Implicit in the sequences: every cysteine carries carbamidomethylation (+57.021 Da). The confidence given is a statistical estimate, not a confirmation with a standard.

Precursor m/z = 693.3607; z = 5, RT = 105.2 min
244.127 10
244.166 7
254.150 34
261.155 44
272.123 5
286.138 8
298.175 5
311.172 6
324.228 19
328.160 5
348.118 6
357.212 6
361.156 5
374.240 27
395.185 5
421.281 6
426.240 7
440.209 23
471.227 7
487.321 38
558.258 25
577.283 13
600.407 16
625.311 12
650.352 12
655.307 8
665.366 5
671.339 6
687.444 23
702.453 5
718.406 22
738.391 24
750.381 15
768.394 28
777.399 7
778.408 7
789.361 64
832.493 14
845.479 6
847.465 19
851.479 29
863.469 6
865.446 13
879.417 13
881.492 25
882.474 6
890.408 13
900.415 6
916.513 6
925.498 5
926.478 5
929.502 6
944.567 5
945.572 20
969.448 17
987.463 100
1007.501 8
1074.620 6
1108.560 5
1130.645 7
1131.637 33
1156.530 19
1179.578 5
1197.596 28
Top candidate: LKDHMLIPVSHSELEKVDGLLTCCSILINK
Chance of being right: 90%
Other possibilities: none
Calculated mass: 3461.8085 Da
Error: -11.9 ppm
Backbone bonds with an ion: 14 of 29
Species: Felis catus
Neutral mass: 3461.767 Da
Stretches of unproven order: L1-D3, H4-M5, P8-E15, V17-L21, N29-K30
Labelled peaks:
| m/z | ion |
|---|---|
| 244.13 | y2-NH3 |
| 244.17 | y4++ |
| 261.16 | y2 |
| 272.12 | internal VDG |
| 286.14 | internal DGL |
| 324.23 | internal LIP |
| 357.21 | b3 |
| 361.16 | internal CSI |
| 374.24 | y3 |
| 426.24 | b7++ |
| 487.32 | y4 |
| 600.41 | y5 |
| 625.31 | b5 |
| 687.44 | y6 |
| 738.39 | b6 |
| 847.47 | y7 |
| 851.48 | b7 |
| 865.45 | b15++ |
| 929.50 | b16++ |
| 1007.50 | y8 |
| 1108.56 | y9 |
Probably mixed in: MESPIPILPLPTPDAETEK/3 at m/z 693.37, with b5 558.26, y5 577.28, b6 655.31, b7 768.39, y7 789.36, y8 890.41, y9 987.46, y11 1197.60

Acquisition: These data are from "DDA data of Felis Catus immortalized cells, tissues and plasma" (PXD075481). The sample was taken from Felis catus. Tissue homogenized in 8 M urea, reduced (TCEP), alkylated (iodoacetamide), trypsin digested, C18 cleaned; nanoLC DDA on Q Exactive HF, mostly 4 h gradients, three replicate runs per tissue. Experimental condition: material: brain tissue; health: healthy. enzyme=trypsin. Precursors were fragmented using HCD; instrument: Q Exactive HF.